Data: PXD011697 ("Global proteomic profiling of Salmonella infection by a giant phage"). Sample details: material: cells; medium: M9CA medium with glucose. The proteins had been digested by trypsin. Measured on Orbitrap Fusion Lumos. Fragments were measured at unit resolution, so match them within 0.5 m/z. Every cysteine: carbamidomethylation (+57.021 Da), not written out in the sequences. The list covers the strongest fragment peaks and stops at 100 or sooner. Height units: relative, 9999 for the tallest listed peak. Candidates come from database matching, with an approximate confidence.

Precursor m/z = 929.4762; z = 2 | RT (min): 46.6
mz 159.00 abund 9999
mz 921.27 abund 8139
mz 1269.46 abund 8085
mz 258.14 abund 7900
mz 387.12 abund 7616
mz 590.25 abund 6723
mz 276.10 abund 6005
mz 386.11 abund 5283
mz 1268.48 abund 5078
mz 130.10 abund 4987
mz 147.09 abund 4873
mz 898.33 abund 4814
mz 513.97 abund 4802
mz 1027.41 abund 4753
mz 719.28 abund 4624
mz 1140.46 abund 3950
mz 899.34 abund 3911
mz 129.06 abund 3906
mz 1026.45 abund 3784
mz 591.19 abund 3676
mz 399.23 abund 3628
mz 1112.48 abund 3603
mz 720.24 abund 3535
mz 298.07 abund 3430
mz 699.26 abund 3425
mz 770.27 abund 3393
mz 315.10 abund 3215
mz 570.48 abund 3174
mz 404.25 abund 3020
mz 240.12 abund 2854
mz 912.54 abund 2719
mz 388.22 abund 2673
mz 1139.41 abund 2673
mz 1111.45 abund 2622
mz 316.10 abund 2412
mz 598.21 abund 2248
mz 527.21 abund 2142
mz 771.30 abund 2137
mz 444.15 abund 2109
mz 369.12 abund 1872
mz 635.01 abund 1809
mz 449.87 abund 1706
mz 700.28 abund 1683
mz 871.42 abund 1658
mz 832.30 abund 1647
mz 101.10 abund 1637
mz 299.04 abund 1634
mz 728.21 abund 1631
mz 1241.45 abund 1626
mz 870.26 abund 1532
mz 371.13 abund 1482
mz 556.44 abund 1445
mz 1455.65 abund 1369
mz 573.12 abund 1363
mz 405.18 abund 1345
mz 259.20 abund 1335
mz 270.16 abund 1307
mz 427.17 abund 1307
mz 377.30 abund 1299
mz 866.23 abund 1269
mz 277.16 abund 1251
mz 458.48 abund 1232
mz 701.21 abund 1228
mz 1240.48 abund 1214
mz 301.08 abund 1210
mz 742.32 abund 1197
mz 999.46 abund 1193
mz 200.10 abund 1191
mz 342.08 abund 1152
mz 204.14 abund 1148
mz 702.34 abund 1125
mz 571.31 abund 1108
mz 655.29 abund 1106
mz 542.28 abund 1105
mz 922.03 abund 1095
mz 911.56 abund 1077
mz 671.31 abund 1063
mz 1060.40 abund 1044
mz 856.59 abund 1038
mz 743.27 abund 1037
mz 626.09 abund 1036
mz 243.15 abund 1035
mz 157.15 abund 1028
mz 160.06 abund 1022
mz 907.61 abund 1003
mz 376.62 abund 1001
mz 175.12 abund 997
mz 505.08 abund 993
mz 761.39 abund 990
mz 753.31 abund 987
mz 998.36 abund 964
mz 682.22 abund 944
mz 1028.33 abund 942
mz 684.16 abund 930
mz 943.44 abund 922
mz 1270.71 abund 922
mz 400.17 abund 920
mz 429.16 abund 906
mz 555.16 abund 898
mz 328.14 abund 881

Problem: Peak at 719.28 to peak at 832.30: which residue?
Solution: The observed gap, 113.02, agrees with the residue mass of leucine or isoleucine (L/I), 113.08.

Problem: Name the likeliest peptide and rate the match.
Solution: RIEQATAQQIEWQEK
Estimated confidence: 0.99

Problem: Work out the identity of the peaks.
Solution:
129.06	a1 or y1-H2O
147.09	y1
159.00	imm(W)
258.14	y2-H2O
270.16	b2
276.10	y2
371.13	a3
386.11	y3-H2O or b7²⁺
387.12	y3-NH3
388.22	y3-NH3 13C
399.23	b3
400.17	b3 13C
404.25	y3
449.87	b8²⁺
527.21	b4
570.48	b10²⁺
590.25	y4
598.21	b5
671.31	a6
682.22	b6-NH3
699.26	b6
700.28	b6 13C
719.28	y5
742.32	a7
753.31	b7-NH3
770.27	b7
771.30	b7 13C
832.30	y6
898.33	b8
943.44	y7-NH3
1026.45	b9
1268.48	b11

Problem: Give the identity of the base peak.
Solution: The signal at m/z 159.00 is annotated imm(W): the immonium ion of tryptophan.

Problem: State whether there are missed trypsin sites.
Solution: 1, on the C-terminal side of R1.

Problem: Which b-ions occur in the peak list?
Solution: b2, b3, b4, b5, b6, b7, b8, b9, b10 and b11.

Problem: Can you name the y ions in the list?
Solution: y1, y2, y3, y4, y5 and y6.